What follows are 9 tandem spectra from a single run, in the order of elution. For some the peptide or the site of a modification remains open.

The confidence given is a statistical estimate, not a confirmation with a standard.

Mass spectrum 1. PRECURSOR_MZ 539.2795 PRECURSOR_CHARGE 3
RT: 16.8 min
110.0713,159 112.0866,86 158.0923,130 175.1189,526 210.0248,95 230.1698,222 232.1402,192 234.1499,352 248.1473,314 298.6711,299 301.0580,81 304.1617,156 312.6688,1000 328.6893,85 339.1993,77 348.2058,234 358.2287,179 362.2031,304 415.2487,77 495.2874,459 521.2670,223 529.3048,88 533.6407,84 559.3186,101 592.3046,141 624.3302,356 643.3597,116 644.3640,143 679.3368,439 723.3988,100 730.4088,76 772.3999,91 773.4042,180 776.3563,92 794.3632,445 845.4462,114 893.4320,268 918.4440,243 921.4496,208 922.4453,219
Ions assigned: y1+ +R (175.12), y5+ (521.27), y6+ +A (592.30), y7+ +S (679.34), y8+ +D (794.36), y9+ +V (893.43), b1+ +(+229.16)-Q (358.23), b2+ +H (495.29), b2++ (248.15), b3+ +E (624.33), b3++ (312.67), b4+ +V (723.40), b4++ (362.20), y1-NH3+ (158.09), y8-H2O+ (776.36), imm H (110.07), imm R-NH3 (112.09), intact tag (230.17)
First choice: (+229.16)-QHEVVDSAGTSTR
ID confidence: 0.99
Modifications: a TMT 6/10/11-plex tag on the N-terminus; Elemental formula: C63[13C]4H111N20[15N]O25; Neutral mass: 1614.817 Da

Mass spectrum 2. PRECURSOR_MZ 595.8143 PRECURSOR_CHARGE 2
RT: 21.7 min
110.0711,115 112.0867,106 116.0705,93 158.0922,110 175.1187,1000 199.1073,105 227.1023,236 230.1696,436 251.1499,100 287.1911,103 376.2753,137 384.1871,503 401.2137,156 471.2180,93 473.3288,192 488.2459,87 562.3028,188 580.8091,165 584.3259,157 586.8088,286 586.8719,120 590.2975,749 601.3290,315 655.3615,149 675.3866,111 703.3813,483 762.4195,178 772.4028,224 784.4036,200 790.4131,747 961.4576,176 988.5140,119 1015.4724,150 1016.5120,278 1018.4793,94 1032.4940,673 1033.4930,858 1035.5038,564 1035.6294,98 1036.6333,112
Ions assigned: y1+ +R (175.12), y3+ +PE (401.21), y4+ +S (488.25), y5+ +L (601.33), b1+ +(+229.16)-G (287.19), b4+ +SSE (590.30), b5+ +L (703.38), b6+ +S (790.41), b8+ +PE (1016.51), y1-NH3+ (158.09), y3-NH3+ (384.19), y4-NH3+ (471.22), b6-H2O+ (772.40), a4+ (562.30), a5+ (675.39), a6+ (762.42), a8+ (988.51), prec-H2O++ (586.81), int PE-CO (199.11), int PE (227.10), imm R-NH3 (112.09), intact tag (230.17)
First choice: (+229.16)-GSSELSPER
ID confidence: 0.99
Modifications: a TMT 6/10/11-plex tag on the N-terminus; Elemental formula: C46[13C]4H84N13[15N]O19; Neutral mass: 1189.614 Da

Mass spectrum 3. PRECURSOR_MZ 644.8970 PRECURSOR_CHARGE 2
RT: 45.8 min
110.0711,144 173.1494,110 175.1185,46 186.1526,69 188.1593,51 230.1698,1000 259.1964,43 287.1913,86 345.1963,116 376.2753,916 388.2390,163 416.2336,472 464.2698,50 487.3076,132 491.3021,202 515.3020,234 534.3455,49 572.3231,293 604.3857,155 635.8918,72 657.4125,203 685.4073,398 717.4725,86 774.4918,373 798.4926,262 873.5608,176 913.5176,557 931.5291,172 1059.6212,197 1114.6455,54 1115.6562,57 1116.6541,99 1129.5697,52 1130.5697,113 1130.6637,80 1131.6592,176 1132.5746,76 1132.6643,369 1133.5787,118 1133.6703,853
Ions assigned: y1+ +K(+229.16) (376.28), y2+ +D (491.30), y3+ +L (604.39), y4+ +L (717.47), y5+ +G (774.49), y6+ +V (873.56), b1+ +(+229.16)-G (287.19), b2+ +E (416.23), b3+ +V (515.30), b4+ +G (572.32), b5+ +L (685.41), b6+ +L (798.49), b7+ +D (913.52), a1+ (259.20), a2+ (388.24), a3+ (487.31), a5+ (657.41), prec-H2O++ (635.89), intact tag (230.17)
First choice: (+229.16)-GEVGLLDK(+229.16)
ID confidence: 0.99
Modifications: a TMT 6/10/11-plex tag on the N-terminus and a TMT 6/10/11-plex tag on K8; Elemental formula: C52[13C]8H103N11[15N]2O17; Neutral mass: 1287.779 Da

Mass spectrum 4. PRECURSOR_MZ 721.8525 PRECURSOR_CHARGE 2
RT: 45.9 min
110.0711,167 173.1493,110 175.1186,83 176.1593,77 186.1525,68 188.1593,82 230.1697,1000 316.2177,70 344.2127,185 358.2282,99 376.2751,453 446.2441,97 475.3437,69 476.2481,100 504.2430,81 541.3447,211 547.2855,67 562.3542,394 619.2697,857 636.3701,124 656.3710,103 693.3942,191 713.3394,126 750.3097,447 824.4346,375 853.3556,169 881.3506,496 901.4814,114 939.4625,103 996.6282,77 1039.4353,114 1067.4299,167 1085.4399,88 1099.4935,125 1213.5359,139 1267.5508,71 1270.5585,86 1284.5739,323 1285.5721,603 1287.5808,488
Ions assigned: y1+ +K(+229.16) (376.28), y2+ +W (562.35), y3+ +M (693.39), y4+ +M (824.43), y5+ +D (939.46), y6+ +C(+57.02) (1099.49), b1+ +(+229.16)-N (344.21), b2+ +C(+57.02) (504.24), b3+ +D (619.27), b4+ +M (750.31), b5+ +M (881.35), b6+ +W (1067.43), a1+ (316.22), a2+ (476.25), a5+ (853.36), a6+ (1039.44), prec-NH3++ (713.34), intact tag (230.17)
First choice: (+229.16)-NC(+57.02)DMMWK(+229.16)
ID confidence: 0.99
Modifications: a TMT 6/10/11-plex tag on the N-terminus, carbamidomethylation on C2 and a TMT 6/10/11-plex tag on K7; Elemental formula: C56[13C]8H101N13[15N]2O16S3; Neutral mass: 1441.690 Da

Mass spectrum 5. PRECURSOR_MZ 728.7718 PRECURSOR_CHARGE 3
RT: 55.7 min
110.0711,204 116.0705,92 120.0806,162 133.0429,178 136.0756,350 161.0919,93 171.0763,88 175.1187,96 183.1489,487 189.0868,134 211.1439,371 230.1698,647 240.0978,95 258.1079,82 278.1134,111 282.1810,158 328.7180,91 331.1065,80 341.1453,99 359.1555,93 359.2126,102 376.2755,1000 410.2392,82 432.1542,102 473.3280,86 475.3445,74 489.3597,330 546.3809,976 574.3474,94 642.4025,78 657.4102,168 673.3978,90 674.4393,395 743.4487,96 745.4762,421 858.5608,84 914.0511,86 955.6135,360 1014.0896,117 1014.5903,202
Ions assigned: y1+ +K(+229.16) (376.28), y2+ +L (489.36), b1+ +(+229.16)-E (359.21), b4+ +LGI (642.40), b5+ +T (743.45), intact tag (230.17)
First choice: (+229.16)-ELGITPTIIRDEQLK(+229.16)
ID confidence: 0.90
Modifications: a TMT 6/10/11-plex tag on the N-terminus and a TMT 6/10/11-plex tag on K15; Elemental formula: C92[13C]8H172N22[15N]2O29; Neutral mass: 2183.294 Da

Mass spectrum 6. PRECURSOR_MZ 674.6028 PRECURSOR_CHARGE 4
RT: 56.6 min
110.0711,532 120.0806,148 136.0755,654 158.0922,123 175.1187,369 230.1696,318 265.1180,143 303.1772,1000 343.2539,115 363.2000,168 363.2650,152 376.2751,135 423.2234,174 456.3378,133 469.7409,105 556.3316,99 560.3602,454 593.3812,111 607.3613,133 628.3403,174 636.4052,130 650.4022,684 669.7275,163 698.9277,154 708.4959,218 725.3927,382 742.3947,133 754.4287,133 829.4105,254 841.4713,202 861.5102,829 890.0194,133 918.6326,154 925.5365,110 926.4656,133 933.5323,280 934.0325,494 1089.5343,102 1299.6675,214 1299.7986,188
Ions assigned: y1+ +R (175.12), y9++ (556.33), y13++ (742.39), b5+ (829.41), y1-NH3+ (158.09), imm H (110.07), imm F (120.08), imm Y (136.08), intact tag (230.17)
First choice: (+229.16)-MTFYGHFVAGEDQESIRPLIR
ID confidence: 0.60
Not ruled out: anything else (confidence 0.40)
Neutral mass: 2694.382 Da

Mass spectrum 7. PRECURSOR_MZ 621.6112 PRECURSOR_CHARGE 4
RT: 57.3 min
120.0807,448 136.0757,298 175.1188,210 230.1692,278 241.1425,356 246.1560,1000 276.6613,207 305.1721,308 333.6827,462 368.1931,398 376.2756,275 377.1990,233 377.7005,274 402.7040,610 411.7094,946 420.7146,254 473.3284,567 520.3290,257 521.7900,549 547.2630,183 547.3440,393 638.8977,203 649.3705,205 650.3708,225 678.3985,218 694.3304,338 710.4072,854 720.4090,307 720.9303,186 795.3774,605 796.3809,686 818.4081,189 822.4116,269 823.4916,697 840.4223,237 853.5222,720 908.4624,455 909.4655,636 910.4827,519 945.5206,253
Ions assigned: y1+ +K(+229.16) (376.28), y7++ (638.90), b6+ (818.41), imm Y (136.08), intact tag (230.17)
First choice: (+229.16)-AGTEETILYSDIDLK(+229.16)K(+229.16)
ID confidence: 0.60
Not ruled out: anything else (confidence 0.40)
Neutral mass: 2482.416 Da
Likely interfering peptide: (+229.16)-FAVYLPPQAESGK(+229.16), 3+, precursor 622.36. Ions: y3+ (520.33), b3+ (547.34), y4+ (649.37), b4+ (710.41), y5+ (720.41), b5+ (823.49), y7+ (945.52)

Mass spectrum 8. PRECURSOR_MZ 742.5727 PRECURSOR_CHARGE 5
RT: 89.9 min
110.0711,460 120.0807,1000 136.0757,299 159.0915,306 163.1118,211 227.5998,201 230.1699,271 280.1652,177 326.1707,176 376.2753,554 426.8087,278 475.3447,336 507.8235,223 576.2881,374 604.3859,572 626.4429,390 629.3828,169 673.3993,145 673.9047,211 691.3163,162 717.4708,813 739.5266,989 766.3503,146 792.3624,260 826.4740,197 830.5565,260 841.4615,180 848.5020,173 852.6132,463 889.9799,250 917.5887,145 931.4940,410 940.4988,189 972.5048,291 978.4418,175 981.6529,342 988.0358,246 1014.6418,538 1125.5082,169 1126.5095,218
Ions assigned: y4+ (576.29), y5+ +D (691.32), y6+ +T (792.36), y7+ +W (978.44), y8+ +F (1125.51), b14++ (889.98), b15++ +T (940.50), b15-H2O++ (931.49), b16-H2O++ (988.04), imm H (110.07), imm F (120.08), imm Y (136.08), imm W (159.09), intact tag (230.17), y8+ isotope (1126.51)
First choice: (+229.16)-HTVYDGTLPHPFALTIFEDTVFWTDWNTR
ID confidence: 0.90
Modifications: a TMT 6/10/11-plex tag on the N-terminus; Elemental formula: C172[13C]4H247N40[15N]O48; Neutral mass: 3707.827 Da

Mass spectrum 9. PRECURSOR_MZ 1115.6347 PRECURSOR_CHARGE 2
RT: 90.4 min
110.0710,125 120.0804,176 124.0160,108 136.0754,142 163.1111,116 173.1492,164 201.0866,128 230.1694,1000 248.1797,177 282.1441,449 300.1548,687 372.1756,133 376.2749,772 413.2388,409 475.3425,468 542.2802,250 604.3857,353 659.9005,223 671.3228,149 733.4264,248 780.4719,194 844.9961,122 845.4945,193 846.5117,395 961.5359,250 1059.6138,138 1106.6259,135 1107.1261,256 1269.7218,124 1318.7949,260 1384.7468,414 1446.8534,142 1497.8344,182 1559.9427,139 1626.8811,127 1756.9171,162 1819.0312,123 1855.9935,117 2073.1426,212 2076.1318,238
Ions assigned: y1+ +K(+229.16) (376.27), y2+ +V (475.34), y3+ +E (604.39), y4+ +E (733.43), y5+ +L (846.51), y6+ +D (961.54), y7+ +K(+229.16) (1318.79), y7++ (659.90), y8+ +Q (1446.85), y9+ +L (1559.94), y9++ (780.47), y10++ +E (845.00), b2+ +(+42.01)-AS (201.09), b3+ +V (300.15), b4+ +L (413.24), b5+ +E (542.28), b6+ +E (671.32), b9+ +LQK(+229.16) (1269.72), b10+ +D (1384.75), b11+ +L (1497.83), b12+ +E (1626.88), b3-H2O+ (282.14), prec-H2O++ (1106.63), prec-NH3++ (1107.13), int LEE (372.18), intact tag (230.17), y10++ isotope (845.49)
First choice: (+42.01)-ASVLEELQK(+229.16)DLEEVK(+229.16)
ID confidence: 0.99
Modifications: acetylation on the N-terminus, a TMT 6/10/11-plex tag on K9 and a TMT 6/10/11-plex tag on K15; Elemental formula: C93[13C]8H170N20[15N]2O33; Neutral mass: 2229.255 Da

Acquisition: The sample was obtained from Mus musculus. The sample: strain: C57BL/6N; sex: male and female mixed in TMT set. The protein sample was treated with trypsin for digestion. Data were collected with HCD fragmentation on Orbitrap Exploris 240.